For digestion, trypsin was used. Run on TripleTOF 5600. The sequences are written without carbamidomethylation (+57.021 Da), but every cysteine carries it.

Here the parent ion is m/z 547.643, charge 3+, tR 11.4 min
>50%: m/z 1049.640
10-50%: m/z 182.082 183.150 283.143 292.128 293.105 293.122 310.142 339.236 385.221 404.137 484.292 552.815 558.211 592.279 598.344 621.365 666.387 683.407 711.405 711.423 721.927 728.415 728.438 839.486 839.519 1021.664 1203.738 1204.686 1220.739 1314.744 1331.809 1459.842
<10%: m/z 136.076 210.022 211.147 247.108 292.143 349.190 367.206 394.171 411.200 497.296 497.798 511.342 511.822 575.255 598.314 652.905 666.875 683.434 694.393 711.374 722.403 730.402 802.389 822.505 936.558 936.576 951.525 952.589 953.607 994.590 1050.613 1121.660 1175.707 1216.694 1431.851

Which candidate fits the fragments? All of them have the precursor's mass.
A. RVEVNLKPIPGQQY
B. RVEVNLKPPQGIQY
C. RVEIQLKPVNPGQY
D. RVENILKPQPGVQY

A. Per candidate, the matched b and y ions number 12 for A, 9 for B, 5 for C and 6 for D.

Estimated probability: 0.99
Fragment annotation: 182.08 y1 +Y, 310.14 y2 +Q, 592.28 y5 +PGQ, 385.22 b3 +RVE, 484.29 b4 +V, 598.34 b5 +N, 711.42 b6 +L, 839.52 b7 +K, 936.56 b8 +P, 1049.64 b9 +I, 1203.74 b11 +PG, 1331.81 b12 +Q, 666.39 b12(2+), 1459.84 b13 +Q, 575.26 y5-NH3, 367.21 b3-H2O, 694.39 b6-NH3, 1314.74 b12-NH3, 721.93 b13-NH3(2+), 1021.66 a9, 1431.85 a13, 283.14 internal PGQ, 411.20 internal PGQQ, 136.08 Imm-Y